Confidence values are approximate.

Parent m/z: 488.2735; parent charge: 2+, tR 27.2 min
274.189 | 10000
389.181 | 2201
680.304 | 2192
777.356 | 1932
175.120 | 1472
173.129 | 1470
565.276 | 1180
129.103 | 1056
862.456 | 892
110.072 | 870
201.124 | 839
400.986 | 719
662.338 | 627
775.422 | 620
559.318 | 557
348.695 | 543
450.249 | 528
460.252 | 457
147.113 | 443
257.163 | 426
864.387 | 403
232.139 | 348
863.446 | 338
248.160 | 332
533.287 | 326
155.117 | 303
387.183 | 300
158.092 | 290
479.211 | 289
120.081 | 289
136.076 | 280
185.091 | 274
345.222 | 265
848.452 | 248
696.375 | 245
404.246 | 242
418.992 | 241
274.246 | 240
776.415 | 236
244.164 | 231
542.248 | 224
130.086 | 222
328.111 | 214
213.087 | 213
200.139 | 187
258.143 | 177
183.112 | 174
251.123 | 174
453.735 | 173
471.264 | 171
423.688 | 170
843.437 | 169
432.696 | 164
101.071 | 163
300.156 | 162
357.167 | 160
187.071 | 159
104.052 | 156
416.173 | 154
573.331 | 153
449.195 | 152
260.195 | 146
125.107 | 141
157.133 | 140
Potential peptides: {"LSLEEGVTK": "99%"}
Share of listed intensity explained: 19% | Protein: Isoleucine--tRNA ligase, mitochondrial (ISM1, P48526) | Measured neutral mass: 974.532 Da | Stretches of unproven order: G6-V7
What each peak is: a2 at 173.129, y1-H2O at 129.103, y8 at 862.456, b2 at 201.124, y6 at 662.338, y7 at 775.422, y1 at 147.113, y2 at 248.160, y5 at 533.287, y4 at 404.246, y1-NH3 at 130.086, y5-H2O²⁺ at 258.143, b2-H2O at 183.112

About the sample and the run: The sample comes from Saccharomyces cerevisiae. The sample: material: mitochondria; genotype: fmp40 deletion; method: Orbitrap Exploris 480, DDA positive mode. For digestion, trypsin was used. Fragmentation = HCD.